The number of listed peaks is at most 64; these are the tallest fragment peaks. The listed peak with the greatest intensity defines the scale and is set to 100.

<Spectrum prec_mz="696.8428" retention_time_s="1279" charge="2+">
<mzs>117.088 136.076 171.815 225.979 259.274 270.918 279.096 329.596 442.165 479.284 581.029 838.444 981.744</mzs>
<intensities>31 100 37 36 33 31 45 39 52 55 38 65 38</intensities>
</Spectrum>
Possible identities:
#1 YDYITDKFTAR | 0.90
Calculated monoisotopic mass: 1391.6721 Da | Intensity explained: 44% | Backbone bonds with an ion: 3 of 10 | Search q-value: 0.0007 | Protein: Alpha/beta hydrolase (CPZ25_016475, A0A4P9CB59) | Location: 42-52 | Measured neutral mass: 1391.671 Da | Stretches of unproven order: Y1-D2, T5-R11
Assigned peaks:
Y immonium: 136.076
y7+: 838.444
b3+: 442.165
b2+: 279.096

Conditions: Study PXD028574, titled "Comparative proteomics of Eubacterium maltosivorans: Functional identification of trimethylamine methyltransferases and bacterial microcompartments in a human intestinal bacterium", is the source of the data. Origin (species): Eubacterium maltosivorans. Cell pellets were sonicated, reduced (DTT), denatured (urea), alkylated (acrylamide), cleaned up by PAC on speedbeads, trypsin-digested overnight; peptides analysed by nanoLC-MS/MS on an Orbitrap Exploris 480. Recorded for this sample: material: cells; medium: basal medium with 2.5 g/L peptone and 2.5 g/L yeast extract; treatment: carnitine; dose: 20 mM; time: late exponential phase. The protease here was trypsin. Fragmentation: HCD; instrument: Orbitrap Exploris 480.